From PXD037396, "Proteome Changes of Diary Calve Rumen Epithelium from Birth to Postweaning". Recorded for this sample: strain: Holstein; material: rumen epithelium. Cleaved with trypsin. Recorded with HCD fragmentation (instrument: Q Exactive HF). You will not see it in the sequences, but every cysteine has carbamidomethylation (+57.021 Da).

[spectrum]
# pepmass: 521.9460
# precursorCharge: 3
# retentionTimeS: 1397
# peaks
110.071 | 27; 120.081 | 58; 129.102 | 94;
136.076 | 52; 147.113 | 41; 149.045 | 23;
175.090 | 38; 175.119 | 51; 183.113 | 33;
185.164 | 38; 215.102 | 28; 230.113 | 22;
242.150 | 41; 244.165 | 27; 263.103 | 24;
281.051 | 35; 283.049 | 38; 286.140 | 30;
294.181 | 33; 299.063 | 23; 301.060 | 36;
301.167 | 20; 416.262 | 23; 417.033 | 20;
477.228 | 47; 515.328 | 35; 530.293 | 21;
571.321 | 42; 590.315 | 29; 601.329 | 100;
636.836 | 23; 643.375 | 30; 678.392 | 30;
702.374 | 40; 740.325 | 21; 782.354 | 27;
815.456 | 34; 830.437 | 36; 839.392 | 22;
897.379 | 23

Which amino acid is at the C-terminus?
Arginine [R].

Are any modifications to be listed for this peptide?
None.

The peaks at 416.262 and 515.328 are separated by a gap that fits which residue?
The two peaks differ by 99.066; this matches valine (V), residue mass 99.068.

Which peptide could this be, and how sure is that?
YKTQIDHYVGIAR [99%]

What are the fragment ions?
Imm-H 110.07 | Imm-Y 136.08 | y1+ 175.12 | y4+ 416.26 | y5+ 515.33 | y11++ 636.84 | y6+ 678.39 | y7+ 815.46

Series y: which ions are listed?
y1, y4, y5, y6, y7 and y11.

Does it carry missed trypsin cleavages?
Cleavage was missed after K2, for a total of 1.